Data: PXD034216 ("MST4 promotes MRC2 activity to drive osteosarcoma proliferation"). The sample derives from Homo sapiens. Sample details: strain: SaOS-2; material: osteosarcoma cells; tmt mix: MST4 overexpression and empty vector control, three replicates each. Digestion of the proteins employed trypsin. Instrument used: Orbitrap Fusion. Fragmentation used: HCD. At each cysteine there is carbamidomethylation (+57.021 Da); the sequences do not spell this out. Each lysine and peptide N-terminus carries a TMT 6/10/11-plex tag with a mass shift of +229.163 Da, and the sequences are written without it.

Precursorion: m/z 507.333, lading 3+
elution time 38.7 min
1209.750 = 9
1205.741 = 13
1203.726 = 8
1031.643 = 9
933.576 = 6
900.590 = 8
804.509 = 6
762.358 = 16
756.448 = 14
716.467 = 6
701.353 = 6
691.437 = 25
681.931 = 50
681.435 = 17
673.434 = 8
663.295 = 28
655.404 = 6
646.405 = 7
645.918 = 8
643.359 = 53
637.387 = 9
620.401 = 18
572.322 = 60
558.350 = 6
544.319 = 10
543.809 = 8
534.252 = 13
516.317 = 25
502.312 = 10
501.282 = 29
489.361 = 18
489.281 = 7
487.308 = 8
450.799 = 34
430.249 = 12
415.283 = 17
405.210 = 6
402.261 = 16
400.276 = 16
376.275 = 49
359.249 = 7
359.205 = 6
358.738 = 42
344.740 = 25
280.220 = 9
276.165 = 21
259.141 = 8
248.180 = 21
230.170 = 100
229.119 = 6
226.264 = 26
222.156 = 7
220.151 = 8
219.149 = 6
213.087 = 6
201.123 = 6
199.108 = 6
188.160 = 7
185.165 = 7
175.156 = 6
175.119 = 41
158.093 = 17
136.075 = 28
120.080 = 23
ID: KEIAMIK, 90%; or KEIAMLK, 5%
Calculated monoisotopic mass: 1518.9776 Da; Explained intensity: 33%; Precursor neutral mass: 1518.977 Da; Order taken from the database: none
Assigned peaks, assuming the first:
m/z 230.17: intact tag
m/z 358.74: b2++
m/z 359.25: y1-NH3
m/z 376.28: y1
m/z 415.28: b3++
m/z 450.80: b4++
m/z 489.36: y2
m/z 516.32: b5++
m/z 620.40: y3
m/z 691.44: y4
m/z 716.47: b2
m/z 804.51: y5
m/z 900.59: b4
m/z 933.58: y6
m/z 1031.64: b5